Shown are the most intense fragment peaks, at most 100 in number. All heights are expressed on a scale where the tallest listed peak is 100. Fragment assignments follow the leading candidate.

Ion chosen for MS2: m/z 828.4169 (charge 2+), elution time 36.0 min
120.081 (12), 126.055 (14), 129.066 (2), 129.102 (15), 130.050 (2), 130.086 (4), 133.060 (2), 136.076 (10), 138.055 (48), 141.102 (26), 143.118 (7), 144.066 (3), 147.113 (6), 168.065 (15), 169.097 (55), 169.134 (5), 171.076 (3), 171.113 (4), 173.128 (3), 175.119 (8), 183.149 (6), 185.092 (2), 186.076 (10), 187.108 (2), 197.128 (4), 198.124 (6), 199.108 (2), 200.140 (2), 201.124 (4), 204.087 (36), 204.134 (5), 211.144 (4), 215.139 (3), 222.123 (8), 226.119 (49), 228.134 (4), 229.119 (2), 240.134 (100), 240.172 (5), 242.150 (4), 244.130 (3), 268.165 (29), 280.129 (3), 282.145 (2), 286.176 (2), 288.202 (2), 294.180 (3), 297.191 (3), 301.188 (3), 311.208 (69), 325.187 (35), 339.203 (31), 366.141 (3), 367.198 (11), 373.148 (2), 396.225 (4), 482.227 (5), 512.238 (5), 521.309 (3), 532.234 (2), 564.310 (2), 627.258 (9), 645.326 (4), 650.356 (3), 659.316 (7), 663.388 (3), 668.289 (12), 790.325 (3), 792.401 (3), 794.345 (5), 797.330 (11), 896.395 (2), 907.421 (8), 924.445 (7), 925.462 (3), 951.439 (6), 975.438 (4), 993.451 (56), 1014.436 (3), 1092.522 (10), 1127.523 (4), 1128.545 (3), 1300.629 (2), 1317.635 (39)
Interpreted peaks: 147.113 -> y1, 204.134 -> y2, 367.198 -> y3, 482.227 -> y4, 668.289 -> y6, 797.330 -> y7, 896.395 -> y8, 993.451 -> y9, 1092.522 -> y10, 1317.635 -> y12, 659.316 -> y12++, 169.097 -> b2, 240.134 -> b3, 339.203 -> b4, 564.310 -> b6, 663.388 -> b7, 129.102 -> y1-H2O, 130.086 -> y1-NH3, 187.108 -> y2-NH3, 975.438 -> y9-H2O, 222.123 -> b3-H2O, 141.102 -> a2, 311.208 -> a4, 143.118 -> int AV-CO, 169.134 -> int VP-CO, 171.113 -> int AV, 197.128 -> int VP, 198.124 -> int PQ-CO, 200.140 -> int QV-CO, 201.124 -> int VE-CO, 226.119 -> int PQ, 228.134 -> int QV, 229.119 -> int VE, 268.165 -> int PAV, 325.187 -> int VPQ, 396.225 -> int AVPQ, 512.238 -> int PVEGE, 521.309 -> int PQVPV, 627.258 -> int PVEGED, 136.076 -> immonium Y
Best hit: APAVPQVPVEGEDYGK (99%)
Mods: none | Elemental formula: C74H114N18O25 | Monoisotopic mass: 1654.8203 Da | Precursor error: -0.6 ppm | Share of listed intensity explained: 71% | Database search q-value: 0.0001 | Neutral mass: 1654.819 Da | Specificity: one end was not made by the enzyme | Order not fixed by the main ion series: A1-P2, P5-Q6, G11-E12

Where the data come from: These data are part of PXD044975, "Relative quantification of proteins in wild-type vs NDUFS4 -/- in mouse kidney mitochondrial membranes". Source organism: Mus musculus. Conditions of this sample: material: kidney mitochondrial membranes; genotype: Ndufs4 knockout (-/-); health: Leigh syndrome model; time: age 4-5 weeks. The proteins were cleaved with trypsin. The instrument was Q Exactive HF, and the fragmentation method was HCD.